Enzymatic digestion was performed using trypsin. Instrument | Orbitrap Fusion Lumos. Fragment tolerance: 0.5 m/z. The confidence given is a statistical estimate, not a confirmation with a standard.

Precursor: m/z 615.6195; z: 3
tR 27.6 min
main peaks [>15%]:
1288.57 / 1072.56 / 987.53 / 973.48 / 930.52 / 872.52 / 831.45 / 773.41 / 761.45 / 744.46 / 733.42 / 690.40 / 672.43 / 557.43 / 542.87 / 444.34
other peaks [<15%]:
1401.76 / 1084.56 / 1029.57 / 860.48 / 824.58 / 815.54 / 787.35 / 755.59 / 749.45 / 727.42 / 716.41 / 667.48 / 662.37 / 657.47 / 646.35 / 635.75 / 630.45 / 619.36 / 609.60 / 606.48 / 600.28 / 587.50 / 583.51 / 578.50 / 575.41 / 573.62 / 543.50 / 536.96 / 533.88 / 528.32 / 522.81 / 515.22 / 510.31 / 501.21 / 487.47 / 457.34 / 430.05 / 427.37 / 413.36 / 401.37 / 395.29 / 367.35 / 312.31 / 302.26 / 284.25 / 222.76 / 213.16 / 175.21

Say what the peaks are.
[(175.21, "y1 +R"), (444.34, "y4 +PGD"), (222.76, "y4²⁺"), (557.43, "y5 +L"), (672.43, "y6 +D"), (773.41, "y7 +T"), (872.52, "y8 +V"), (987.53, "y9 +D"), (1084.56, "y10 +P"), (542.87, "y10²⁺"), (619.36, "b5"), (690.40, "b6 +A"), (761.45, "b7 +A"), (973.48, "b9 +PD"), (487.47, "b9²⁺"), (1072.56, "b10 +V"), (536.96, "b10²⁺"), (587.50, "b11²⁺ +T"), (1288.57, "b12 +D"), (1401.76, "b13 +L"), (427.37, "y4-NH3"), (501.21, "b4-NH3"), (744.46, "b7-NH3"), (662.37, "a6"), (733.42, "a7")]

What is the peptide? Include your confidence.
* MDRDTAAPDVTDLPGDR	high, 99%

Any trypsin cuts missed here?
It contains 1, located after R3.

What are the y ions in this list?
y1, y4, y5, y6, y7, y8, y9 and y10.